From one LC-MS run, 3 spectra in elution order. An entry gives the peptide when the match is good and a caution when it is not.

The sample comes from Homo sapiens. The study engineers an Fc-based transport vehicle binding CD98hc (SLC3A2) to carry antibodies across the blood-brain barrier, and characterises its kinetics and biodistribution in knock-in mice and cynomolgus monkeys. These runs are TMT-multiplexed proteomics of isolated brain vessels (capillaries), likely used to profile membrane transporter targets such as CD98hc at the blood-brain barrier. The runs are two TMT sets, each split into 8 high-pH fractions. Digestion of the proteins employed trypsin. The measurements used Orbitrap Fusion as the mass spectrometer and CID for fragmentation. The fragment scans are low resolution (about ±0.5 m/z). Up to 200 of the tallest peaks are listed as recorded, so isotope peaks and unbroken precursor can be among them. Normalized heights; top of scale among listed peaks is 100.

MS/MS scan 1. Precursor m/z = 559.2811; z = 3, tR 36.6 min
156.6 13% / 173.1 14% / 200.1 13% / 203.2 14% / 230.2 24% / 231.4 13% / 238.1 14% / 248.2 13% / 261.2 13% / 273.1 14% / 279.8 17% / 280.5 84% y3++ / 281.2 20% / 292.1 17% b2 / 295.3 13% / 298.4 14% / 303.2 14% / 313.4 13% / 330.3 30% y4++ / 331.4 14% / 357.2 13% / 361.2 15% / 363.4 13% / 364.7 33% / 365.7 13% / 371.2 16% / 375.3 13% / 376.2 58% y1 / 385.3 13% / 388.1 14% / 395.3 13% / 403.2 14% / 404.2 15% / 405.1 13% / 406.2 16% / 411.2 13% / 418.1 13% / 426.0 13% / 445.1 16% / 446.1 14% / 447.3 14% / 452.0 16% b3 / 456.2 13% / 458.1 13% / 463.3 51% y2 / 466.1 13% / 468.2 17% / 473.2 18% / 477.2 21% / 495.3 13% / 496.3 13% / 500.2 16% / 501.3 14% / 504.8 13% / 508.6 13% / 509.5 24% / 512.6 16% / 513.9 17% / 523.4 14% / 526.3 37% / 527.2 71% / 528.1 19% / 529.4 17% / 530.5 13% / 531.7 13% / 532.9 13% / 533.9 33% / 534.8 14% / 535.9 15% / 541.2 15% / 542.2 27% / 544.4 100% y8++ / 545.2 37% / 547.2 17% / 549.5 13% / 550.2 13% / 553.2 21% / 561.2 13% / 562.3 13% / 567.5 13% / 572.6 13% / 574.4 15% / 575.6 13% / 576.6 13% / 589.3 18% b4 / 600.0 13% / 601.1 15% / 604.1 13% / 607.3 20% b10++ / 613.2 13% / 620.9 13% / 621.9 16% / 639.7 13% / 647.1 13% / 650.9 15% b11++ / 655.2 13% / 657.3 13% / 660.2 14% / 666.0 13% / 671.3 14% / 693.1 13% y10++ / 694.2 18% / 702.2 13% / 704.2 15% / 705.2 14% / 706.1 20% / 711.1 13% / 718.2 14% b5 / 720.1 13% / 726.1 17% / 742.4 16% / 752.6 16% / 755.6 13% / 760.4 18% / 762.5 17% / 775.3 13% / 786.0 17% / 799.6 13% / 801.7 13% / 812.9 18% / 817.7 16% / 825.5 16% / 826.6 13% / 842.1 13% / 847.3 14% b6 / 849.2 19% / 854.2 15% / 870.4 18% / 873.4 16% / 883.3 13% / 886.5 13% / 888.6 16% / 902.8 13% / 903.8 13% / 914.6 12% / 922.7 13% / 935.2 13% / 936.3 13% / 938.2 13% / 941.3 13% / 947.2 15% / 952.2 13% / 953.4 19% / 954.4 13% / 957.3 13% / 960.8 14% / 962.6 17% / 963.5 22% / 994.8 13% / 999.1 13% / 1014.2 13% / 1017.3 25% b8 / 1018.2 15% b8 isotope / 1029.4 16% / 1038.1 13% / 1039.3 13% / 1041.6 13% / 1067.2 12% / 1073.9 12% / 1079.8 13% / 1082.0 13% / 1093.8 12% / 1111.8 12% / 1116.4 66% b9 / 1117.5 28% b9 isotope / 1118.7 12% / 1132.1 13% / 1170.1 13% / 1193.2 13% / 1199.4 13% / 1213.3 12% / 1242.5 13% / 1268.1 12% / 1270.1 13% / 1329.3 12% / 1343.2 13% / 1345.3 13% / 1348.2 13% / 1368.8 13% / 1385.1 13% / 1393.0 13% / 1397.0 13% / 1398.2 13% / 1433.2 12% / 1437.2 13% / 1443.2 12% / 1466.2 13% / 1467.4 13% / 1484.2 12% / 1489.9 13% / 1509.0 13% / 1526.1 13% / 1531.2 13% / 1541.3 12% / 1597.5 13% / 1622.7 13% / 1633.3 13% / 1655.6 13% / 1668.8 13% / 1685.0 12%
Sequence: YQC(+57.02)HEEGLVPSK(+229.16) - 0.99
Precursor mass error: -1.4 ppm
Share of listed intensity explained: 18%
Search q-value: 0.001
Source protein: Laminin subunit beta-2 (LAMB2, P55268)

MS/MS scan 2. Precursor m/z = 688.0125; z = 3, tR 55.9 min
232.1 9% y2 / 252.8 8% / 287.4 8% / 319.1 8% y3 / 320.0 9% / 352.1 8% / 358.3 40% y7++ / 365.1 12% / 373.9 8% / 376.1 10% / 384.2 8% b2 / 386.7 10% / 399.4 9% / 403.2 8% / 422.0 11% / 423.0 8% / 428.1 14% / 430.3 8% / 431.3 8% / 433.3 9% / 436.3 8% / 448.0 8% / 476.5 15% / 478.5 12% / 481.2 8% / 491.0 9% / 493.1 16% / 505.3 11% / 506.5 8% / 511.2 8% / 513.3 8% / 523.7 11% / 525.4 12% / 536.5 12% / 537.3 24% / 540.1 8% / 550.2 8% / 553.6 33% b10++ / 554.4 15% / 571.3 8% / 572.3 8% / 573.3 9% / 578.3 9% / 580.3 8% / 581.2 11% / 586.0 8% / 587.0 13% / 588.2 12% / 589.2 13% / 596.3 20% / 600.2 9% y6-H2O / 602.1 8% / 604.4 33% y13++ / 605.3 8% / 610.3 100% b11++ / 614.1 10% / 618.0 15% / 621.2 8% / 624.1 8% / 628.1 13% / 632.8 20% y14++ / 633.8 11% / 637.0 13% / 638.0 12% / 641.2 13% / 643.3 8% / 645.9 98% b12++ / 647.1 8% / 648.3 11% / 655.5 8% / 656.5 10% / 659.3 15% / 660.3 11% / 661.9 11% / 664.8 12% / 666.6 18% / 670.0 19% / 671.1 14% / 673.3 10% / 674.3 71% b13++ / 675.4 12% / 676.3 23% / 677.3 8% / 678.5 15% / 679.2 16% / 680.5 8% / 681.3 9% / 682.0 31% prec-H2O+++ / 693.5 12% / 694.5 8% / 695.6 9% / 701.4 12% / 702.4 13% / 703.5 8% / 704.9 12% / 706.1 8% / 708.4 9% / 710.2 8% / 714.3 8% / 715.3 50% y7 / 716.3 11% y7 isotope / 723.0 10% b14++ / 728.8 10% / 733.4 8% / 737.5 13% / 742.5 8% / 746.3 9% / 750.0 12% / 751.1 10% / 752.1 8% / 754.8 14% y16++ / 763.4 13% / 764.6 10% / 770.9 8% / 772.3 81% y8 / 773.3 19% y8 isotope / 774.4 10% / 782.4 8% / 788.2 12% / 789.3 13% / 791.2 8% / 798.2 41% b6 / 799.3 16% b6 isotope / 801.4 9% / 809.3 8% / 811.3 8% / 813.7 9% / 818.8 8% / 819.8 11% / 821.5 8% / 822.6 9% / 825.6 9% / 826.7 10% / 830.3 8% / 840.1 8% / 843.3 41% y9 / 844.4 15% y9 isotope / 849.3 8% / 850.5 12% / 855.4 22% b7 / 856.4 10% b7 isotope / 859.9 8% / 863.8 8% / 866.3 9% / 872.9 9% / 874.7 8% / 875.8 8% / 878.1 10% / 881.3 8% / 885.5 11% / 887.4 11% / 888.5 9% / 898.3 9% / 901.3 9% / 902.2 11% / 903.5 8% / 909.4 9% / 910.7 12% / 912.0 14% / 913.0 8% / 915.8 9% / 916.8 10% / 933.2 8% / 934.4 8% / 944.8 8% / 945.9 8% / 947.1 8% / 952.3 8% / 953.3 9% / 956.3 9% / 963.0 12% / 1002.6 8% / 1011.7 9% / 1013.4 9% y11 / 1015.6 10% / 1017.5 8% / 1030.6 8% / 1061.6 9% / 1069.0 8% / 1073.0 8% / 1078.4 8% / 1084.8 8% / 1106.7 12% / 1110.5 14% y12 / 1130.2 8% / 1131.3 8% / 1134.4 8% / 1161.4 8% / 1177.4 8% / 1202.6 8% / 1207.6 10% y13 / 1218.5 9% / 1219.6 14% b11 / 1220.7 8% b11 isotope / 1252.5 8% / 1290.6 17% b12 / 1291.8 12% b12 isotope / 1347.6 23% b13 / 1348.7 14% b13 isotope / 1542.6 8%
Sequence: (+229.16)-GPP(+15.99)GPM(+15.99)GPPGLAGPP(+15.99)GESGR - 0.35 or (+229.16)-GPP(+15.99)GP(+15.99)MGPPGLAGPP(+15.99)GESGR - 0.35
The site of the modification is ambiguous.

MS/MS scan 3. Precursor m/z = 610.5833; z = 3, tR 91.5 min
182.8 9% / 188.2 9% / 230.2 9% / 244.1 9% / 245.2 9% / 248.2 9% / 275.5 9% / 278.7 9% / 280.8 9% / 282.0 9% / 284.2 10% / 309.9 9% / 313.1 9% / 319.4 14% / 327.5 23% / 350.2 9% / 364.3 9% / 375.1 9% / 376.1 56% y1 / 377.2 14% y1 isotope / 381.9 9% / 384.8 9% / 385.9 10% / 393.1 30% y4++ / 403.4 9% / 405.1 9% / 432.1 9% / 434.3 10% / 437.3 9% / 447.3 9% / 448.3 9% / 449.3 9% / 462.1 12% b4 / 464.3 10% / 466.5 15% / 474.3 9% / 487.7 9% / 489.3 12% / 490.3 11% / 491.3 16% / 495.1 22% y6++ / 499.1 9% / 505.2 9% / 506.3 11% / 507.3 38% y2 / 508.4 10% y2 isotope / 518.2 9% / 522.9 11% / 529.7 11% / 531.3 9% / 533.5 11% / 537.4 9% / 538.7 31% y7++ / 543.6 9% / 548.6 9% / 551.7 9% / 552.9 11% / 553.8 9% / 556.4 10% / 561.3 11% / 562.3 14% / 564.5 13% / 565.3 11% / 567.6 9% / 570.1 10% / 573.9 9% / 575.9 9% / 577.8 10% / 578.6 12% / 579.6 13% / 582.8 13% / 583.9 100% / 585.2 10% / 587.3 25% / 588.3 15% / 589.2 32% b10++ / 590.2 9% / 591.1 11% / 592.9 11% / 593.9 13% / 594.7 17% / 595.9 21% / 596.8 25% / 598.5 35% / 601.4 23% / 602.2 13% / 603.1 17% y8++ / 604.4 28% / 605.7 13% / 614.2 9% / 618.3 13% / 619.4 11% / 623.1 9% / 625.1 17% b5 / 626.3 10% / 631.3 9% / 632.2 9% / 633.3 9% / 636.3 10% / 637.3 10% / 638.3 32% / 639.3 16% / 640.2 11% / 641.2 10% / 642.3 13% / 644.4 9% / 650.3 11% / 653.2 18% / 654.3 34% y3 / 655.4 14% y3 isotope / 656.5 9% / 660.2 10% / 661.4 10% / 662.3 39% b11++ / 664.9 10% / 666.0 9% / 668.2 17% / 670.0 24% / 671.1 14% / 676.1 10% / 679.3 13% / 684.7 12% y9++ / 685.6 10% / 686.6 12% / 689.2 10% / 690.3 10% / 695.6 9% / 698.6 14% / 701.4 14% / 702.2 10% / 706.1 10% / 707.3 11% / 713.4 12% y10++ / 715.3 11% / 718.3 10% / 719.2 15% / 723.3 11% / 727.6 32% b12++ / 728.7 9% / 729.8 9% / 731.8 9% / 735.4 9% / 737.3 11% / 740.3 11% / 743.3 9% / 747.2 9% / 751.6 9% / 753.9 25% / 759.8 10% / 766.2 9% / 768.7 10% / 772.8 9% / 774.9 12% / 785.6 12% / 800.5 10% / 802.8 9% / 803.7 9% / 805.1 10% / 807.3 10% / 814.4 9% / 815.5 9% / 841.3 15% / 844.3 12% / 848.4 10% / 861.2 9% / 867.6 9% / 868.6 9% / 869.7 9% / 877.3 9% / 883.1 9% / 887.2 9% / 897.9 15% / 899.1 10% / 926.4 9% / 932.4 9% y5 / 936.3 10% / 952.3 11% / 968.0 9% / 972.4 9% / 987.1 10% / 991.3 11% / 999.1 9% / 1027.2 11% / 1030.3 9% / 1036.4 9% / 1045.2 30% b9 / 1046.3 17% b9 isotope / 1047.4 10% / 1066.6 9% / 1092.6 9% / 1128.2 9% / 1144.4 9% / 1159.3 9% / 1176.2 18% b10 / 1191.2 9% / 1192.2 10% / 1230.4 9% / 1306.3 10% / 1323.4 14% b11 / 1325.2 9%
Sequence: C(+57.02)DEGYESGFMM(+15.99)MK(+229.16) - 0.60 or C(+57.02)DEGYESGFM(+15.99)MMK(+229.16) - 0.35
The site of the modification is ambiguous.
Source protein: Fibrillin-1 (FBN1, P35555)